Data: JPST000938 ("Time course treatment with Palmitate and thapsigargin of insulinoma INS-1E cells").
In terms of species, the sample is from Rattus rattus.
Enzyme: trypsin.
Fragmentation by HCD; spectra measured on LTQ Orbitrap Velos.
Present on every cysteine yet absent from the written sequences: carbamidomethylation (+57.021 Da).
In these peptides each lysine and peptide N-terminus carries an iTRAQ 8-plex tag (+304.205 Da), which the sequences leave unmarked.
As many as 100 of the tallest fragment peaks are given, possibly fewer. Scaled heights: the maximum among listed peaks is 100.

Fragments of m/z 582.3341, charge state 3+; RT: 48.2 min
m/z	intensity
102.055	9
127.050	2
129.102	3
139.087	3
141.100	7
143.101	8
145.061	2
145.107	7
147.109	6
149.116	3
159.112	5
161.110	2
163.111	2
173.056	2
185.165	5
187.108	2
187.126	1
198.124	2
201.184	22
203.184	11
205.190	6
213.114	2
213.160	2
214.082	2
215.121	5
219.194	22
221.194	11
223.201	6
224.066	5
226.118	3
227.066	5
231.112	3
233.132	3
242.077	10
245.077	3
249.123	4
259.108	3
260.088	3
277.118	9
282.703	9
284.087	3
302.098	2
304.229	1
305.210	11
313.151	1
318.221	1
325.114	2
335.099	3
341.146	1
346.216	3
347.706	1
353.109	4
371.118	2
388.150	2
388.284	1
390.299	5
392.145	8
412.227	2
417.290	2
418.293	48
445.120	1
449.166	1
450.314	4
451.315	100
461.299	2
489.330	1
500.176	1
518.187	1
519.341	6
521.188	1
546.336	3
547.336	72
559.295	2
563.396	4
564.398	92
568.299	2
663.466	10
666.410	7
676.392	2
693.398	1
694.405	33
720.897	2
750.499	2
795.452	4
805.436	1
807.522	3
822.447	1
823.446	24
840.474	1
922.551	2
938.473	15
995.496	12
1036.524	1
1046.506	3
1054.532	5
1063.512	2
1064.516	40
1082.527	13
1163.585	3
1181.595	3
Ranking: {"LEFEDGSVLK": "confident"}
Modifications: only the fixed ones
Elemental formula: C65[13C]14H129N17[15N]2O24
Monoisotopic mass: 1743.9868 Da
Precursor mass error: -3.6 ppm
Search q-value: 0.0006
Observed mass: 1743.980 Da
Residues the ladder does not order: none
Peak annotations: 451.315 y1, 564.398 y2, 282.703 y2^2+, 663.466 y3, 750.499 y4, 807.522 y5, 922.551 y6, 418.293 b1, 547.336 b2, 694.405 b3, 823.446 b4, 938.473 b5, 995.496 b6, 1082.527 b7, 1181.595 b8, 676.392 b3-H2O, 805.436 b4-H2O, 1064.516 b7-H2O, 1163.585 b8-H2O, 390.299 a1, 519.341 a2, 666.410 a3, 795.452 a4, 1054.532 a7, 127.050 int(GS-H2O), 145.061 int(GS), 159.112 int(SV-CO), 173.056 int(DG), 185.165 int(VL-CO), 187.108 int(SV), 213.160 int(VL), 227.066 int(ED-H2O), 242.077 int(DGS-H2O), 245.077 int(ED), 249.123 int(EF-CO), 259.108 int(EF-H2O), 260.088 int(DGS), 277.118 int(EF), 284.087 int(EDG-H2O), 302.098 int(EDG), 392.145 int(FED), 449.166 int(FEDG), 521.188 int(EFED), 102.055 immonium E, 305.210 cleaved tag